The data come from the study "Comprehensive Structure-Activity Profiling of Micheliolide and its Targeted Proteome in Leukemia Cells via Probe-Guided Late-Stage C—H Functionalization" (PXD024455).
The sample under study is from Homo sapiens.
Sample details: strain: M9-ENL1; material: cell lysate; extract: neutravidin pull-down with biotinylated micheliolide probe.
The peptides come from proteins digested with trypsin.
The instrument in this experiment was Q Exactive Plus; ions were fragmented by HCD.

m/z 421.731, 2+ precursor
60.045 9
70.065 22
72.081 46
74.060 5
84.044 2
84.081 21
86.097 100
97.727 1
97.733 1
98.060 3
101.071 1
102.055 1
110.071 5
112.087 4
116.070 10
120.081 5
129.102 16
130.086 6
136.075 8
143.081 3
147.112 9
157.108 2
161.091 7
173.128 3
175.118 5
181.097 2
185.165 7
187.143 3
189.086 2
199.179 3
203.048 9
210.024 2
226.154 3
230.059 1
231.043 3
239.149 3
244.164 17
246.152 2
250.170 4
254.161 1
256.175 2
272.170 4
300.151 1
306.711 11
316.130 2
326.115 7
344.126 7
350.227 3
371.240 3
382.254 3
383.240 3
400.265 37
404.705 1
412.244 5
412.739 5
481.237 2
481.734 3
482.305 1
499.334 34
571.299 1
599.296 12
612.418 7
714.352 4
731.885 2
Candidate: C[Pyro-carbamidomethyl]SLVRPK
Conf.: 90%
Modifications: cyclised carbamidomethylation on C1; Monoisotopic mass: 841.4480 Da; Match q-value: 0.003; Source protein: DNA replication licensing factor MCM3 (MCM3, P25205); Position in protein: 134-140; Protein's organism: Homo sapiens
Marked peaks: 147.112 [y1 +K], 244.164 [y2 +P], 400.265 [y3 +R], 499.334 [y4 +V], 250.170 [y4²⁺], 612.418 [y5 +L], 306.711 [y5²⁺], 350.227 [y6²⁺ +S], 231.043 [b2 +C[Pyro-carbamidomethyl]S], 344.126 [b3 +L], 599.296 [b5 +VR], 300.151 [b5²⁺], 129.102 [y1-H2O], 130.086 [y1-NH3], 226.154 [y2-H2O], 382.254 [y3-H2O], 383.240 [y3-NH3], 482.305 [y4-NH3], 326.115 [b3-H2O], 203.048 [a2], 316.130 [a3], 571.299 [a5], 254.161 [internal RP], 256.175 [internal VR], 60.045 [immonium S], 70.065 [immonium P], 72.081 [immonium V], 84.081 [immonium K-NH3], 86.097 [immonium L/I], 112.087 [immonium R-NH3]